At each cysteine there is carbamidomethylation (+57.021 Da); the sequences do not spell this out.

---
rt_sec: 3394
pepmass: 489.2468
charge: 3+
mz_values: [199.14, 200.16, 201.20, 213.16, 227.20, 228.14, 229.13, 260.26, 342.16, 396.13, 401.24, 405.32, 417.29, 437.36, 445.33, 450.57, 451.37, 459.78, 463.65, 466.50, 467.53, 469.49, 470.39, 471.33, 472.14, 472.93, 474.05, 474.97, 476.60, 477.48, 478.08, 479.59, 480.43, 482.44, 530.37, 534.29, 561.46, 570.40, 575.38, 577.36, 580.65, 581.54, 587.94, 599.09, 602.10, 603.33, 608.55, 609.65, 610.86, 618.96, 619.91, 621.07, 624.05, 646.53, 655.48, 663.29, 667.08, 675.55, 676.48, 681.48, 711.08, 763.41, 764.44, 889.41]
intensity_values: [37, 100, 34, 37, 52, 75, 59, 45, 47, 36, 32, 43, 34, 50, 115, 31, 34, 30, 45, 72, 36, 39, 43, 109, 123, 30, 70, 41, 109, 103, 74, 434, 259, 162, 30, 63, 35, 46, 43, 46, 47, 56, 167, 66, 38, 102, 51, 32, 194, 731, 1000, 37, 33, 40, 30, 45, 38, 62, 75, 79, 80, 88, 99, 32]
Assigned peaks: 405.32 [y3 +TER]; 534.29 [y4 +E]; 663.29 [y5 +E]; 889.41 [y7 +PE]; 445.33 [y7++]; 570.40 [y9++ +HI]; 619.91 [y10++ +V]; 676.48 [y11++ +L]; 228.14 [b2 +NL]; 577.36 [b5 +VHI]; 610.86 [y10-H2O++]; 200.16 [a2]
Top hit: NLVHIPEEETER
Match confidence: confident, 99%
Modified residues: none
Elemental formula: C62H100N18O23
Intensity explained: 30%
Bond coverage: 7 of 11

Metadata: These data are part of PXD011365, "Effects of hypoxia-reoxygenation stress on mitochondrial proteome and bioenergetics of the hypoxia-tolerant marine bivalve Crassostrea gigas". Sample species: Magallana gigas. Conditions of this sample: material: gill mitochondria; extract: phosphoprotein-enriched mitochondrial proteins. Digestion of the proteins employed trypsin. Fragmented using CID. Fragment tolerance: 0.5 m/z.